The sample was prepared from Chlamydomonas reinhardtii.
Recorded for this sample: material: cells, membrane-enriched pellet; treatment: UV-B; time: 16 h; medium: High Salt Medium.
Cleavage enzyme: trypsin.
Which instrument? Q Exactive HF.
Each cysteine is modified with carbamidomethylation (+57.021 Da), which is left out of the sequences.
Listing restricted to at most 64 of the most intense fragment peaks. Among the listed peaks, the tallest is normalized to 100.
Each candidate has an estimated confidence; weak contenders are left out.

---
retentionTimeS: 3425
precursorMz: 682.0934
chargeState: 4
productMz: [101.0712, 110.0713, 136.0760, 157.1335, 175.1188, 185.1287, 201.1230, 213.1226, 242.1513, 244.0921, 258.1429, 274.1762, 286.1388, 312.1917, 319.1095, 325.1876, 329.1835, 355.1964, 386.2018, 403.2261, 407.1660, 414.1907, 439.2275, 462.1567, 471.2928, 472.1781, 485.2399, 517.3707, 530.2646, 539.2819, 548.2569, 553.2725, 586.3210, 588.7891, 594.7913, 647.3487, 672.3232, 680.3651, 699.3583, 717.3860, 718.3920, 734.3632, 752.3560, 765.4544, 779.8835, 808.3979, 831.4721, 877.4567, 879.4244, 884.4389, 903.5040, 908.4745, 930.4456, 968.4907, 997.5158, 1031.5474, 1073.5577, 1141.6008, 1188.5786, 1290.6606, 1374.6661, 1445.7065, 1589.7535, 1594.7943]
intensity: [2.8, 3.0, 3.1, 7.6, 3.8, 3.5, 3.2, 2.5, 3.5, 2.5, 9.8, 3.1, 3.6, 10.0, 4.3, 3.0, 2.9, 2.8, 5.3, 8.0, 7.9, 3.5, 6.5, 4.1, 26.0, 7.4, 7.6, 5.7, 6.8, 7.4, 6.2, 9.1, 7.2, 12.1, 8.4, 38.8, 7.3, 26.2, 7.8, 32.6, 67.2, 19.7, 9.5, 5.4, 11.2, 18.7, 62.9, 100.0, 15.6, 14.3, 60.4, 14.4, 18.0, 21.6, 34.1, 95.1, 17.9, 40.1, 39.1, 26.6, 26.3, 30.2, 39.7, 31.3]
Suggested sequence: unidentified
Observed mass: 2724.344 Da